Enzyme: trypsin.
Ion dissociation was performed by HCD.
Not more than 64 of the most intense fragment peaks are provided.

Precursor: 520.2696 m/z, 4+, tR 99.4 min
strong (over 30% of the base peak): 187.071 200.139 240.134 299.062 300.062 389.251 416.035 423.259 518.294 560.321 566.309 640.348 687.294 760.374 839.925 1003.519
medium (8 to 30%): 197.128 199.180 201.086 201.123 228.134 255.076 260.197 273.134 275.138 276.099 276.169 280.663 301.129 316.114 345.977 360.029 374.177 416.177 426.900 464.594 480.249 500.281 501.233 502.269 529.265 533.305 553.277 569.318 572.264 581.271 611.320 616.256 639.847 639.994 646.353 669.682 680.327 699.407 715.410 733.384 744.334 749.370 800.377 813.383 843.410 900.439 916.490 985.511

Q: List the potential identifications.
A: AAEKGDDIFKSENLHYIK
Certainty: secure
Not ruled out: nothing close

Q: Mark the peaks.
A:
1003.519 y8
687.294 b7
560.321 y4
566.309 y9^2
389.251 int. IFK
423.259 y3
640.348 y10^2 isotope
839.925 y14^2
800.377 b8
260.197 y2
426.900 y10^3
639.847 y10^2
985.511 y8-H2O
280.663 y4^2
572.264 b6
529.265 b10-H2O^2
916.490 y7
464.594 y11^3
669.682 y17^3
416.177 int. KGDD

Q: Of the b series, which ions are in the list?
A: b6, b7 and b8.

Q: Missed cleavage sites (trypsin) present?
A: 2 skipped, after K4 and K10.

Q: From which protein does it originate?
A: Uncharacterized protein (CT0487, Q8KF45), residues 90 to 107.